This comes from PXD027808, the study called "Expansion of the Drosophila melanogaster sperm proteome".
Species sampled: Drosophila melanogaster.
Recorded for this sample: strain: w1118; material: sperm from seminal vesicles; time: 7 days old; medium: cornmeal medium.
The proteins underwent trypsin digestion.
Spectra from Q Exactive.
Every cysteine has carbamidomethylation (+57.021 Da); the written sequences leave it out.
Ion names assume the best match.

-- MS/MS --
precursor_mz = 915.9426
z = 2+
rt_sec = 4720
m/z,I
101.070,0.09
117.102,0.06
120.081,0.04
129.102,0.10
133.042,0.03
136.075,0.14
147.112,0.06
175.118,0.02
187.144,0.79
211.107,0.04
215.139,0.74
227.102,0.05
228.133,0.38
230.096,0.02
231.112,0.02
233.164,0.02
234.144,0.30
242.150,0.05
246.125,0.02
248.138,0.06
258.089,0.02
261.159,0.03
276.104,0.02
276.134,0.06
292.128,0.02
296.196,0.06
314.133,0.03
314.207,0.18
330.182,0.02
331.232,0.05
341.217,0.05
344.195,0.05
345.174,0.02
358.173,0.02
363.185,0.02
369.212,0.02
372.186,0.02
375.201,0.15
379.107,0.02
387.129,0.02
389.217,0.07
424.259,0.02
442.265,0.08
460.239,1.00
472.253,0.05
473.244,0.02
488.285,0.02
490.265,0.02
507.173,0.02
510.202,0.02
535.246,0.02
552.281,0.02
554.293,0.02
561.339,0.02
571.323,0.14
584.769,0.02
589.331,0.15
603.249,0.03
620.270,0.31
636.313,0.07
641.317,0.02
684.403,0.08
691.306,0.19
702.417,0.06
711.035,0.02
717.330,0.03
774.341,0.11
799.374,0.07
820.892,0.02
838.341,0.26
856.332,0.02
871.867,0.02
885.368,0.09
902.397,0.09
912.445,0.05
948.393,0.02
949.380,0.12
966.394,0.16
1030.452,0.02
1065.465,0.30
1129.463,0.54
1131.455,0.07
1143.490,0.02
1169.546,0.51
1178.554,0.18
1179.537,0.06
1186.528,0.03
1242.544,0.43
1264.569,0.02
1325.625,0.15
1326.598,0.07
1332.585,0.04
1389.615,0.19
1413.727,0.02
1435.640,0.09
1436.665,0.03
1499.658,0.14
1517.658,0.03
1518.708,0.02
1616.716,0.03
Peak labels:
| m/z | ion |
|---|---|
| 147.112 | y1 +K |
| 234.144 | y2 +S |
| 363.185 | y3 +E |
| 460.239 | y4 +P |
| 620.270 | y5 +C |
| 691.306 | y6 +A |
| 838.341 | y7 +M(+15.99) |
| 966.394 | y8 +Q |
| 1129.463 | y9 +Y |
| 1242.544 | y10 +L |
| 1389.615 | y11 +F |
| 215.139 | b2 +TI |
| 314.207 | b3 +V |
| 442.265 | b4 +Q |
| 589.331 | b5 +F |
| 702.417 | b6 +L |
| 129.102 | y1-H2O |
| 345.174 | y3-H2O |
| 603.249 | y5-NH3 |
| 774.341 | y7-CH4SO |
| 902.397 | y8-CH4SO |
| 948.393 | y8-H2O |
| 949.380 | y8-NH3 |
| 1065.465 | y9-CH4SO |
| 1178.554 | y10-CH4SO |
| 1499.658 | y12-H2O |
| 296.196 | b3-H2O |
| 571.323 | b5-H2O |
| 684.403 | b6-H2O |
| 187.144 | a2 |
| 561.339 | a5 |
| 227.102 | int PE |
| 228.133 | int VQ |
| 230.096 | int CP-CO |
| 233.164 | int FL-CO |
| 248.138 | int QF-CO |
| 258.089 | int CP |
| 261.159 | int FL |
| 276.134 | int QF |
| 292.128 | int YQ |
| 314.133 | int PES |
| 341.217 | int IVQ |
| 375.201 | int VQF |
| 379.107 | int M(+15.99)AC |
| 387.129 | int CPE |
| 389.217 | int QFL |
| 488.285 | int IVQF |
| 510.202 | int YQM(+15.99)A |
| 552.281 | int QFLY |
| 101.070 | imm. Q |
| 120.081 | imm. F |
| 133.042 | imm. C(cam) |
| 136.075 | imm. Y |
Best hit: TIVQFLYQM(+15.99)ACPESK, probability 99%
PTMs: oxidation on M9 | Error: +0.8 ppm | Explained intensity: 79% | Bonds covered: 13 of 14 | Protein match: Cytosol aminopeptidase (S-Lap5, A1Z9G3) | Observed mass: 1829.871 Da | Order not fixed by the main ion series: T1-I2